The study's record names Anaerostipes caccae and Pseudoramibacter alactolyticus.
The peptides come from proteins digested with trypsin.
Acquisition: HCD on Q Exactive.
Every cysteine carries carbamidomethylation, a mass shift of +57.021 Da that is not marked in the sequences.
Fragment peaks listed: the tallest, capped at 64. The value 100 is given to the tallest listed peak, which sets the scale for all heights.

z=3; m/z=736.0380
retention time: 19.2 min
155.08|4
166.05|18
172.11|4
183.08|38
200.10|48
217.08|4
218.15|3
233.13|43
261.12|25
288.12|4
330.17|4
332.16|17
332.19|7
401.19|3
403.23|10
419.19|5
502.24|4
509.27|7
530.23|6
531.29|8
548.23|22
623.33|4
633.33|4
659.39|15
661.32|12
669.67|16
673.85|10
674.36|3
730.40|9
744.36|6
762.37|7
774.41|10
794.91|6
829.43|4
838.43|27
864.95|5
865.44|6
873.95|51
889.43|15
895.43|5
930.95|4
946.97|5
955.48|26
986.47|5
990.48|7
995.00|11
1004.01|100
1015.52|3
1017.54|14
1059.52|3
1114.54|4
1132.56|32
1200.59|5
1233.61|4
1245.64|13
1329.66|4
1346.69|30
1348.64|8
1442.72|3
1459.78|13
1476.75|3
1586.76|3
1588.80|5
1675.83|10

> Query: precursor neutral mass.
Using (m/z − 1.00728) × 3, the mass is 2205.092 Da.

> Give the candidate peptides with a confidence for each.
* AQPYASEITIDKDDKQANAK (high)

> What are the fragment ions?
y2 (218.15), y3 (332.19), y4 (403.23), y5 (531.29), y6 (659.39), y7 (774.41), y8 (889.43), y9 (1017.54), y9++ (509.27), y10 (1132.56), y11 (1245.64), y11++ (623.33), y12 (1346.69), y12++ (673.85), y13 (1459.78), y13++ (730.40), y14 (1588.80), y14++ (794.91), y16++ (873.95), y17++ (955.48), y18++ (1004.01), y18+++ (669.67), b2 (200.10), b15 (1675.83), b15++ (838.43), y10-H2O (1114.54), y12-NH3 (1329.66), y15-H2O++ (829.43), y16-H2O++ (864.95), y16-NH3++ (865.44), y17-NH3++ (946.97), y18-H2O++ (995.00), y19-NH3++ (1059.52), b2-NH3 (183.08), b18-NH3++ (986.47), a2 (172.11), internal-SE (217.08), internal-PY-CO (233.13), internal-PY (261.12), internal-ASE (288.12), internal-SEI (330.17), internal-PYA (332.16), internal-PYAS (419.19), internal-PYASE (548.23), internal-PYASEI (661.32)